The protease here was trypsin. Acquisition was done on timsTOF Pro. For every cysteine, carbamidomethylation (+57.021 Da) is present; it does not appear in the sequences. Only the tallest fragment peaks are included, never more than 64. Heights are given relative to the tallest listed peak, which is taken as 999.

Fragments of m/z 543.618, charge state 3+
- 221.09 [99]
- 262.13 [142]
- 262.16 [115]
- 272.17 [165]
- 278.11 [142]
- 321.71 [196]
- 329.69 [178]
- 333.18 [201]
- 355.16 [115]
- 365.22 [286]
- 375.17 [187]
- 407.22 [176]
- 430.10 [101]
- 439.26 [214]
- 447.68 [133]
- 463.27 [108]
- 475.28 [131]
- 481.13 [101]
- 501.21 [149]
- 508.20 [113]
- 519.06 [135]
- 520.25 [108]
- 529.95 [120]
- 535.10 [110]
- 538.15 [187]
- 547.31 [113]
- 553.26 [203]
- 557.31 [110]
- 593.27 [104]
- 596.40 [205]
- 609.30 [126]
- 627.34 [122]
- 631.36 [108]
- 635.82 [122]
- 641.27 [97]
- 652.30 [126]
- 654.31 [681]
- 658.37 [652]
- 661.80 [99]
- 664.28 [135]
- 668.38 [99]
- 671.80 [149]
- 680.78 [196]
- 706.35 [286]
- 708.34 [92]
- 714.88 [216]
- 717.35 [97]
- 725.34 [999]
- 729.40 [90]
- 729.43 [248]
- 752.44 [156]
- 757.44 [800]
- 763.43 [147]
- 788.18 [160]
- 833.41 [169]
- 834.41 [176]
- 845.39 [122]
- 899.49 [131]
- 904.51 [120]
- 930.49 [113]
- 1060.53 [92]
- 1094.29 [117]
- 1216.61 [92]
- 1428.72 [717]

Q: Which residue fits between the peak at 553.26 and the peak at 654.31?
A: A difference of 101.05 is observed; it matches threonine (T), residue mass 101.05.

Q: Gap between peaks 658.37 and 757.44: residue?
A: For a gap of 99.07, the match is valine (V), with residue mass 99.07.

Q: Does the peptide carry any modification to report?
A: No reportable modification.

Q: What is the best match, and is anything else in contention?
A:
1. SIGRPFVFATGYADK	0.99

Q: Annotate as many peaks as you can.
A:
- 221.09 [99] unassigned
- 262.13 [142] y2+
- 262.16 [115] unassigned
- 272.17 [165] unassigned
- 278.11 [142] unassigned
- 321.71 [196] unassigned
- 329.69 [178] b6++
- 333.18 [201] y3+
- 355.16 [115] unassigned
- 365.22 [286] unassigned
- 375.17 [187] unassigned
- 407.22 [176] unassigned
- 430.10 [101] unassigned
- 439.26 [214] unassigned
- 447.68 [133] unassigned
- 463.27 [108] unassigned
- 475.28 [131] unassigned
- 481.13 [101] unassigned
- 501.21 [149] unassigned
- 508.20 [113] unassigned
- 519.06 [135] unassigned
- 520.25 [108] unassigned
- 529.95 [120] unassigned
- 535.10 [110] unassigned
- 538.15 [187] unassigned
- 547.31 [113] unassigned
- 553.26 [203] y5+
- 557.31 [110] unassigned
- 593.27 [104] unassigned
- 596.40 [205] unassigned
- 609.30 [126] unassigned
- 627.34 [122] unassigned
- 631.36 [108] unassigned
- 635.82 [122] unassigned
- 641.27 [97] unassigned
- 652.30 [126] unassigned
- 654.31 [681] y6+
- 658.37 [652] b6+
- 661.80 [99] unassigned
- 664.28 [135] unassigned
- 668.38 [99] unassigned
- 671.80 [149] unassigned
- 680.78 [196] unassigned
- 706.35 [286] y13-NH3++
- 708.34 [92] unassigned
- 714.88 [216] y13++
- 717.35 [97] unassigned
- 725.34 [999] y7+
- 729.40 [90] unassigned
- 729.43 [248] a7+
- 752.44 [156] unassigned
- 757.44 [800] b7+
- 763.43 [147] unassigned
- 788.18 [160] unassigned
- 833.41 [169] unassigned
- 834.41 [176] unassigned
- 845.39 [122] unassigned
- 899.49 [131] unassigned
- 904.51 [120] b8+
- 930.49 [113] unassigned
- 1060.53 [92] unassigned
- 1094.29 [117] unassigned
- 1216.61 [92] unassigned
- 1428.72 [717] y13+

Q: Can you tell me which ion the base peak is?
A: The ion y7+ accounts for m/z 725.34: the last 7 residues (ATGYADK), charge 1+.